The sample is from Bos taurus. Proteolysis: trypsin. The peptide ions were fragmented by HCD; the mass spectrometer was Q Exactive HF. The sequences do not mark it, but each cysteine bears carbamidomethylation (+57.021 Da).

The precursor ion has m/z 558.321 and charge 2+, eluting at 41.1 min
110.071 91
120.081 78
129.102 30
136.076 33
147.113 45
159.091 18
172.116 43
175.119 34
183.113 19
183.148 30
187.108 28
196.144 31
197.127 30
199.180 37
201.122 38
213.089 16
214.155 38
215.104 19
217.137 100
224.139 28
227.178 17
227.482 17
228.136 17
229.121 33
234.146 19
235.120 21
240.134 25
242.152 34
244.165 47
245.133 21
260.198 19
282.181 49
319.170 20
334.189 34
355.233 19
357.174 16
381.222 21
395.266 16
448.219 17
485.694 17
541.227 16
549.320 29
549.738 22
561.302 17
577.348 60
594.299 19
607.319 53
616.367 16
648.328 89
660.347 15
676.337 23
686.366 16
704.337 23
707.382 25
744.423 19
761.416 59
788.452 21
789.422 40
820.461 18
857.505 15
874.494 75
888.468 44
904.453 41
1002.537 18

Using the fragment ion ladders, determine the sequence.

For the precursor at m/z 558.321 in charge state 2+, the neutral mass is 1114.627 Da.

Series: y; read from: C-terminus; start: water plus a proton (19.018):
y1 175.119: +156.101 = R
y3 319.170: +144.051 = a gap that may be G + S (this step gives no order)
y4 448.219: +129.049 = E
y5 561.302: +113.083 = L/I
y6 648.328: +87.026 = S
y7 761.416: +113.088 = L/I
y8 874.494: +113.078 = L/I
The gap from the last y ion to the whole peptide (MH+) is 241.14, which corresponds to a gap that may be L/I + Q (this step gives no order)

b ions read from the N-terminal end; the starting point is a proton (1.007):
b2 242.152: +241.145 = a gap that may be L/I + Q (this step gives no order)
b3 355.233: +113.081 = L/I

What the steps support is [gap 241.145]LLSLE[gap 144.051]R; they leave the rest open. L is written for L/I.

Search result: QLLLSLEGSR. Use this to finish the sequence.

241.145: QL, 241.143 by calculation
144.051: GS, 144.053 by calculation
Its calculated mass is 1114.635 Da, and the precursor gives 1114.627.

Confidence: near certain, 99%
Peak assignments: 648.328 = y6 | 874.494 = y8 | 761.416 = y7 | 214.155 = a2 | 242.152 = b2 | 175.119 = y1 | 549.320 = prec-H2O^2 | 224.139 = b2-H2O | 319.170 = y3 | 355.233 = b3 | 561.302 = y5 | 448.219 = y4